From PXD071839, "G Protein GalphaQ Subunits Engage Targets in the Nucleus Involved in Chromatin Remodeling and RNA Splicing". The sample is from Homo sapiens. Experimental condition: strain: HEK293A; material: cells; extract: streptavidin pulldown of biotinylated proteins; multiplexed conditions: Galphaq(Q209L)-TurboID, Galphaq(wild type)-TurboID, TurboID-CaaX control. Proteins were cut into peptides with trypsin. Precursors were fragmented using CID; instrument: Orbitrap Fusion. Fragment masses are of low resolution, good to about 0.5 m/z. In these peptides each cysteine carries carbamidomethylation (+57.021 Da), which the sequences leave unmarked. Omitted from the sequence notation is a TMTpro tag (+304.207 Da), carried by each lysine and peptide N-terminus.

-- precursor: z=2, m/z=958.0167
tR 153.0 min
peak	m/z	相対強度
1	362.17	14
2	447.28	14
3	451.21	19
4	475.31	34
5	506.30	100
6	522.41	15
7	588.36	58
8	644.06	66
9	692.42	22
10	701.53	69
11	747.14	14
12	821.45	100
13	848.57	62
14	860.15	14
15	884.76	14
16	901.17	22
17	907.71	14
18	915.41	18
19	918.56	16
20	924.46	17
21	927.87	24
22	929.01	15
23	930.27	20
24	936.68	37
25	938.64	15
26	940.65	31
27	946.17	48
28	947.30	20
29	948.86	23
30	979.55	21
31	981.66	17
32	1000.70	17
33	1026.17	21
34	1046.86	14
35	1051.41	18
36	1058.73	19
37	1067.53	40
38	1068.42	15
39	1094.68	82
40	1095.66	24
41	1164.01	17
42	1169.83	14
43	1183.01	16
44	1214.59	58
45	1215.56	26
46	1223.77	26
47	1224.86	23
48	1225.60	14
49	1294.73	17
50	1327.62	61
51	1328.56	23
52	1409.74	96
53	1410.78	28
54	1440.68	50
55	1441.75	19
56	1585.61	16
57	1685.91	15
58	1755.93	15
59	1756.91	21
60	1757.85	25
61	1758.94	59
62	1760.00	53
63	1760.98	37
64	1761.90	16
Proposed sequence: GLLLFMDEADAFLR - 0.99
Matched intensity: 56% | Bond coverage: 10 of 13 | Order taken from the database: A11-R14
Annotated peaks: y4 = 506.30 | y6 = 692.42 | y7 = 821.45 | y9 = 1067.53 | y10 = 1214.59 | y11 = 1327.62 | y12 = 1440.68 | b1 = 362.17 | b2 = 475.31 | b3 = 588.36 | b4 = 701.53 | b5 = 848.57 | b6 = 979.55 | b7 = 1094.68 | b8 = 1223.77 | b9 = 1294.73 | b10 = 1409.74 | a2 = 447.28 | precursor-H2O^2 = 948.86 | y9+i = 1068.42 | b7+i = 1095.66 | y10+i = 1215.56 | b8+i = 1224.86 | y11+i = 1328.56 | b10+i = 1410.78 | y12+i = 1441.75